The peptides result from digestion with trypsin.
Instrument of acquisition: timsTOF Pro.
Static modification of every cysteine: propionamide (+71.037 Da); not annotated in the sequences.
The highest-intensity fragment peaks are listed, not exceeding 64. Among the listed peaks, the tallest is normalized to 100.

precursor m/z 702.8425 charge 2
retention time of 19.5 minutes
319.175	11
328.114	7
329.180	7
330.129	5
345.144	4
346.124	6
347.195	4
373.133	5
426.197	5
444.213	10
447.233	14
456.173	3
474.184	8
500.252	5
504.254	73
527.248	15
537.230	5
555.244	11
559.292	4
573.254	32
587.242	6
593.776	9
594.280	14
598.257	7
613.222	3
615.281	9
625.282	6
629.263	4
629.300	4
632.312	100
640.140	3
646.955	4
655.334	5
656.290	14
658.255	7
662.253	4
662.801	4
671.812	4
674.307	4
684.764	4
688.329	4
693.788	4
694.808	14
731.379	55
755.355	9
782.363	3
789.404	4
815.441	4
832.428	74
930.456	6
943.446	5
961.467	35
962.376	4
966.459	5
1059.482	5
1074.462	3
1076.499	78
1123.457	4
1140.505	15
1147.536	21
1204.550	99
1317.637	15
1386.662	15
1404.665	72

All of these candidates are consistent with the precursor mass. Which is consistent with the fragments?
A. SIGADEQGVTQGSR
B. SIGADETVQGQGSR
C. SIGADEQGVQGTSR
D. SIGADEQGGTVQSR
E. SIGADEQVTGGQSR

B, sequence SIGADETVQGQGSR. Match counts for b and y ions: 11 for A, 15 for B, 9 for C, 9 for D and 11 for E.

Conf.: almost certain, 99%
Interpreted peaks:
319.175 → y(3)
447.233 → y(4)
504.254 → y(5)
632.312 → y(6)
731.379 → y(7)
832.428 → y(8)
961.467 → y(9)
1076.499 → y(10)
1147.536 → y(11)
1204.550 → y(12)
1317.637 → y(13)
329.180 → b(4)
444.213 → b(5)
573.254 → b(6)
674.307 → b(7)
615.281 → y(6)-17
943.446 → y(9)-18
1059.482 → y(10)-17
593.776 → y(12)-18^2
426.197 → b(5)-18
555.244 → b(6)-18
656.290 → b(7)-18
755.355 → b(8)-18
1404.665 → p
328.114 → int. DET-18
346.124 → int. DET
373.133 → int. GADE